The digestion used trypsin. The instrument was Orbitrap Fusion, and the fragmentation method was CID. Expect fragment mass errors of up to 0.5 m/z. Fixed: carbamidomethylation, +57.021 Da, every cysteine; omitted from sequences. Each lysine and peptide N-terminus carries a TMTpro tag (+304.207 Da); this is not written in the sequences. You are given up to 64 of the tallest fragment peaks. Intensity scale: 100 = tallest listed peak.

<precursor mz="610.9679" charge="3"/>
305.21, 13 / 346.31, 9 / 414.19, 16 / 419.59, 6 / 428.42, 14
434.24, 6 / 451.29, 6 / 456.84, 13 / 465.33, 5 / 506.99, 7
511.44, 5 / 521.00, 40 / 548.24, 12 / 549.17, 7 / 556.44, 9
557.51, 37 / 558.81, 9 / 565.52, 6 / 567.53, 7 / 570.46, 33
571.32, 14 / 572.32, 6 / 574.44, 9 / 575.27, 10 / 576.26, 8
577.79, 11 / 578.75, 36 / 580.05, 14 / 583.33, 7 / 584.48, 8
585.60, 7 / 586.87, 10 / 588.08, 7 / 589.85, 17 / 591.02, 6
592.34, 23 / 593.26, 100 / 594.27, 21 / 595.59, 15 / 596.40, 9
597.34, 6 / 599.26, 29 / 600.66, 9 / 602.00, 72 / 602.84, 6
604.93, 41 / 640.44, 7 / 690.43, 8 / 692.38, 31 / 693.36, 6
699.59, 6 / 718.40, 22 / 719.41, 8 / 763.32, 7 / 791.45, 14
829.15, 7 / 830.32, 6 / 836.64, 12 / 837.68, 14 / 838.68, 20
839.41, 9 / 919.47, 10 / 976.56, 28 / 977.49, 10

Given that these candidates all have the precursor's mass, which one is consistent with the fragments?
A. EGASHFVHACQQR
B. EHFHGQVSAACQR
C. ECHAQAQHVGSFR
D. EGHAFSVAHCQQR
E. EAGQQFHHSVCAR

B - EHFHGQVSAACQR. Matched b and y ions by option: 5 for A, 16 for B, 8 for C, 5 for D and 7 for E.

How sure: 0.99
Ions assigned: 521.00: b6 2+; 557.51: y10 2+; 570.46: b7 2+; 692.38: y6; 976.56: y9; 718.40: b3; 428.42: b4 2+; 791.45: y7; 456.84: b5 2+; 919.47: y8; 977.49: y9 iso1; 719.41: b3 iso1; 829.15: b12 2+; 640.44: b9-H2O 2+; 693.36: y6 iso1; 434.24: b1; 699.59: y12 2+